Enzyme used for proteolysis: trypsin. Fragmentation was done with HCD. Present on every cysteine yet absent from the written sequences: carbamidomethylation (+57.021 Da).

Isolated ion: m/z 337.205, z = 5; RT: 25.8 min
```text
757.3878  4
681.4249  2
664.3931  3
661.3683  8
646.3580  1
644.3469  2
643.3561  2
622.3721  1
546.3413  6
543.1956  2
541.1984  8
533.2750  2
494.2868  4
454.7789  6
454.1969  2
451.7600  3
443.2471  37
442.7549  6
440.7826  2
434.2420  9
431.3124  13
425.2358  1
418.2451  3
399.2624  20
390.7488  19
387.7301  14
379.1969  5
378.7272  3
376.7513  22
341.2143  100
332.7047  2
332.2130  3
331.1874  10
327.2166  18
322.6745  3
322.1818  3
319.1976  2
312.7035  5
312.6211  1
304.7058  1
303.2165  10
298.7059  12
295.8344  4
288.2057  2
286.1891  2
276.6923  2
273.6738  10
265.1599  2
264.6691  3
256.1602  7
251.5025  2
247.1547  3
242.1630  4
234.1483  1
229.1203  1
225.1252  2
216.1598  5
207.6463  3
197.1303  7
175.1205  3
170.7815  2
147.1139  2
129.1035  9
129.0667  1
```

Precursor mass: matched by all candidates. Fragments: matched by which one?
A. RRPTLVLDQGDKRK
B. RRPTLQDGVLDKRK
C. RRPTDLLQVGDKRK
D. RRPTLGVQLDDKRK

D; RRPTLGVQLDDKRK.

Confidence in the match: very strong, 99%
Identified fragments:
ion	m/z
y1	147.1139
y2	303.2165
y3	431.3124
y3^2	216.1598
y4	546.3413
y4^2	273.6738
y5	661.3683
y5^2	331.1874
y6^2	387.7301
y7^2	451.7600
b4^2	256.1602
b5^2	312.7035
b6	681.4249
b6^2	341.2143
b7^2	390.7488
b8^2	454.7789
y1-H2O	129.1035
y2-NH3	286.1891
y3-NH3^2	207.6463
y4-H2O^2	264.6691
y4-NH3^2	265.1599
y5-H2O	643.3561
y5-NH3	644.3469
y5-H2O^2	322.1818
y5-NH3^2	322.6745
y6-H2O^2	378.7272
y7-H2O^2	442.7549
y7-NH3^2	443.2471
b4-NH3	494.2868
b4-H2O^2	247.1547
b6-NH3	664.3931
b6-NH3^2	332.7047
LD internal	229.1203